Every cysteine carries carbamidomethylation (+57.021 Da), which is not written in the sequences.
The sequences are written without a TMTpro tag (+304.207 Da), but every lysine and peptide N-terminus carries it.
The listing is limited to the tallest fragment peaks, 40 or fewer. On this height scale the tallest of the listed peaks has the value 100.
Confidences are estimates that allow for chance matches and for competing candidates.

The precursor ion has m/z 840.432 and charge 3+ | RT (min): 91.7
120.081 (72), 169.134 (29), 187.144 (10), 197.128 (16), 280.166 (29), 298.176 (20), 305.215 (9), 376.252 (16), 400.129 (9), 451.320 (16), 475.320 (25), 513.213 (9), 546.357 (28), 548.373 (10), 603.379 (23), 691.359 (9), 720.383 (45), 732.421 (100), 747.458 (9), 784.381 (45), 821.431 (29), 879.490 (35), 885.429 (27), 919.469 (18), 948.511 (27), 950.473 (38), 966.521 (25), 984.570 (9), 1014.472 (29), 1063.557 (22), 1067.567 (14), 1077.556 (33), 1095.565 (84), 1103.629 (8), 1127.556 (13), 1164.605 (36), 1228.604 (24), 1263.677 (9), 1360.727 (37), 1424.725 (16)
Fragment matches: y6+ 784.381; y7+ +T 885.429; y8+ +E 1014.472; y9+ +L 1127.556; y10+ +T 1228.604; y12+ +PV 1424.725; b1+ +A 376.252; b2+ +V 475.320; b3+ +A 546.357; b4+ +G 603.379; b5+ +E 732.421; b6+ +F 879.490; b7+ +S 966.521; b8+ +E 1095.565; y6-CH4SO+ 720.383; y7-CH4SO+ 821.431; y8-CH4SO+ 950.473; y9-CH4SO+ 1063.557; y10-CH4SO+ 1164.605; y11-CH4SO+ 1263.677; y12-CH4SO+ 1360.727; b7-H2O+ 948.511; b8-H2O+ 1077.556; a8+ 1067.567; internal PV-CO 169.134; internal PV 197.128; internal PVT-H2O 280.166; internal PVT 298.176; internal AFM(ox)F 513.213; imm(F) 120.081; whole tag 305.215
Likeliest peptide: AVAGEFSEPVTLETPAFM(ox)FR (high)
Molecular formula: C109[13C]7H176N24[15N]2O34S; Theoretical neutral mass: 2518.2739 Da; Share of listed intensity explained: 91%; Cleavages seen: 13 of 19; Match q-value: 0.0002; Order not shown by the fragments: P9-V10, P15-R20

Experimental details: Origin (species): Rattus norvegicus. Experimental condition: material: hippocampus; time: young adult (8 weeks old at start); tmt mix: ethanol gavage and water gavage rats; fraction: 23. Digestion protease: trypsin. Data acquired on Q Exactive HF.